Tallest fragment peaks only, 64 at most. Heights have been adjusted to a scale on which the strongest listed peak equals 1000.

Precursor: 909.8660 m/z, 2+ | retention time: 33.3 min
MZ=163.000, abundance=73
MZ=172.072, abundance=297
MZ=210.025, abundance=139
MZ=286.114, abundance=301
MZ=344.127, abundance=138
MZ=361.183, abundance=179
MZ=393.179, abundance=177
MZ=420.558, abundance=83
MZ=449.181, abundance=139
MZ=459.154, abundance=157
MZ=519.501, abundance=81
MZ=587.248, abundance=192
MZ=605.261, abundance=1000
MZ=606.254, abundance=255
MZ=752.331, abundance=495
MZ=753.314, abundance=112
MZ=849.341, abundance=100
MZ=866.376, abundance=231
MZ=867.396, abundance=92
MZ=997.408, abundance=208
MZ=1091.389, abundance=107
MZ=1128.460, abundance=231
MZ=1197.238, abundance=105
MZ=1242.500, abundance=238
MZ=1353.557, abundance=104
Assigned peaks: y(3) (393.179); y(5) (605.261); y(6) (752.331); y(7) (866.376); y(8) (997.408); y(9) (1128.460); y(10) (1242.500); b(2) (172.072); b(3) (286.114); b(4) (449.181); y(5)-H2O (587.248); y(7)-NH3 (849.341); internal PDM (344.127); internal PDMD (459.154)
Peptide call: NGNYQNMMNFPDMDK (0.99)
PTMs: none
Calculated mass: 1817.7171 Da
Mass error: +0.2 ppm
Bonds covered: 10 of 14
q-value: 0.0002
Order taken from the database: N1-G2, P11-D12, M13-K15

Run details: Sample details: organism: Plasmodium falciparum. Cleavage enzyme: trypsin. MS2 fragmentation method: HCD.